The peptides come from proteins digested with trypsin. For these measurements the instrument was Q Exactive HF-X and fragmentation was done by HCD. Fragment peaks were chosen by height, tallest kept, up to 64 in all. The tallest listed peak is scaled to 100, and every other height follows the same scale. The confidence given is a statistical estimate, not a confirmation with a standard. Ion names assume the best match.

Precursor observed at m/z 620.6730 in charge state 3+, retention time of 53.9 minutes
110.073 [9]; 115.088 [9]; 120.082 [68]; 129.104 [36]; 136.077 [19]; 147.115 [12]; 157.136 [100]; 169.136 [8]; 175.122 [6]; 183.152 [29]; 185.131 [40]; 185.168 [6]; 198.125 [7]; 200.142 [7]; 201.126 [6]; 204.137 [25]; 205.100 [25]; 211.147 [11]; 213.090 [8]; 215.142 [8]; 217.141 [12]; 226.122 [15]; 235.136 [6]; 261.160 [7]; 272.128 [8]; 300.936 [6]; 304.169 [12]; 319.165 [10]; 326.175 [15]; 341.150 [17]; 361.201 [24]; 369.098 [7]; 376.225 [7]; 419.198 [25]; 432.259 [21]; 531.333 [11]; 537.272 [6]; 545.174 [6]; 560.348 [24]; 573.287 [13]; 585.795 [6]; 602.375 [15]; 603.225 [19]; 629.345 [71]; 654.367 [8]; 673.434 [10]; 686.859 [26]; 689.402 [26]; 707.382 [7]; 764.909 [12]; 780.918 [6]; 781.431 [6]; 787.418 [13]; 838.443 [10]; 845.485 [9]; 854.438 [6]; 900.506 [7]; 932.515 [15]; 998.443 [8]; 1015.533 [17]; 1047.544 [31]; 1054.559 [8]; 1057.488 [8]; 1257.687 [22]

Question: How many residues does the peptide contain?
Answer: Residues: 18.

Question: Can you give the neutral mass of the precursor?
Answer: M = (m/z − 1.00728) × 3 = 1858.997 Da.

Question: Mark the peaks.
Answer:
m/z 157.136: a2
m/z 629.345: y12++
m/z 120.082: immonium F
m/z 185.131: b2
m/z 129.104: y1-H2O
m/z 1047.544: y10
m/z 183.152: internal PI-CO
m/z 686.859: y13++
m/z 419.198: internal FGVD
m/z 205.100: internal FG
m/z 204.137: y2
m/z 560.348: y5
m/z 1257.687: y12
m/z 932.515: y9
m/z 326.175: internal DPI
m/z 764.909: y15++
m/z 147.115: y1
m/z 304.169: internal FGV
m/z 211.147: internal PI
m/z 319.165: y3
m/z 673.434: y6
m/z 838.443: y16++
m/z 845.485: y8
m/z 213.090: internal DP
m/z 272.128: internal GVD

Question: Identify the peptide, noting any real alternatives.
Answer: AIFGVDPIDSGDIKIDGK
Certainty: 0.99

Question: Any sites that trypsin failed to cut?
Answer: 1 left uncut: after K14.